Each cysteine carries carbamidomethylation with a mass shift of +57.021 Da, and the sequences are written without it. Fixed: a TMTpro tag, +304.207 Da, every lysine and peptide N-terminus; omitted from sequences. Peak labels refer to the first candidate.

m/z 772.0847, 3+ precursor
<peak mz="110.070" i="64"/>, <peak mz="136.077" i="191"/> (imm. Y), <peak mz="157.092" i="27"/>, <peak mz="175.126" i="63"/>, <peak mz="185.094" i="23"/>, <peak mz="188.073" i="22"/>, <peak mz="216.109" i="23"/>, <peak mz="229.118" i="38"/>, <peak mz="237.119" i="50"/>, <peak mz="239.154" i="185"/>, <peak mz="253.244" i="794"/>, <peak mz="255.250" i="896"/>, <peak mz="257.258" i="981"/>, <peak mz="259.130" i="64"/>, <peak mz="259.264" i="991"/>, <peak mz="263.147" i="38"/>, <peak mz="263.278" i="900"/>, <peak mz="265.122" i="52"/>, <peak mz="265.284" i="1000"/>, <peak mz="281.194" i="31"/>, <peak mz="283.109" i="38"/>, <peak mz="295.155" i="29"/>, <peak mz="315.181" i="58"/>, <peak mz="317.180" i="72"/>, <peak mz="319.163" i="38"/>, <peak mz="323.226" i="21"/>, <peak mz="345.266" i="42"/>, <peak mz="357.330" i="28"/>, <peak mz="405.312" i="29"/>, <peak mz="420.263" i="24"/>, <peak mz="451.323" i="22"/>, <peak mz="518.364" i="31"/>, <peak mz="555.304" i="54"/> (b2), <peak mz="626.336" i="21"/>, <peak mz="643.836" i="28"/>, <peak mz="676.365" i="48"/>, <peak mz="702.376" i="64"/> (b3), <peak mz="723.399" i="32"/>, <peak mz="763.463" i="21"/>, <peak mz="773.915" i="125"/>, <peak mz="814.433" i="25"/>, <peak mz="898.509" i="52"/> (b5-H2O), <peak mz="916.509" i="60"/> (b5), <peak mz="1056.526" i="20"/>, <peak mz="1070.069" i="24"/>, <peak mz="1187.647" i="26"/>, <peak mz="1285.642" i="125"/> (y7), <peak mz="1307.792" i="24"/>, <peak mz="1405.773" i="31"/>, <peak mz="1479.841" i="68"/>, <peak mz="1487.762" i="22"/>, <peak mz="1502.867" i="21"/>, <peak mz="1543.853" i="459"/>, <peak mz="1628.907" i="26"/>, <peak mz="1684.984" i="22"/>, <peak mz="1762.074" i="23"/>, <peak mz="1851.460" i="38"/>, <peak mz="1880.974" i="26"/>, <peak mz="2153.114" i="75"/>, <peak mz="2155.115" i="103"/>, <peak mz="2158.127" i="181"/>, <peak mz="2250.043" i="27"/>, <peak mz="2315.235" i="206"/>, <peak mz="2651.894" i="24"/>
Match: SYFLTIPYEECKR
Estimated confidence: strong, 90%
Chemical formula: C94[13C]14H166N20[15N]4O29S
Calculated mass: 2313.2324 Da
Intensity explained: 6%
Bond coverage: 4 of 12
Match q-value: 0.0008
Measured neutral mass: 2313.232 Da

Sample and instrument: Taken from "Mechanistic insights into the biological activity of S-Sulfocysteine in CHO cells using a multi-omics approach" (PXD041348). The sample is from Cricetulus griseus. The sample: run type: fraction series; strain: CHO-K1 GS; material: cells; extract: tryptic peptides, high pH reversed-phase fraction; fraction: fraction 4. Proteins were digested with trypsin. The instrument used was timsTOF Pro.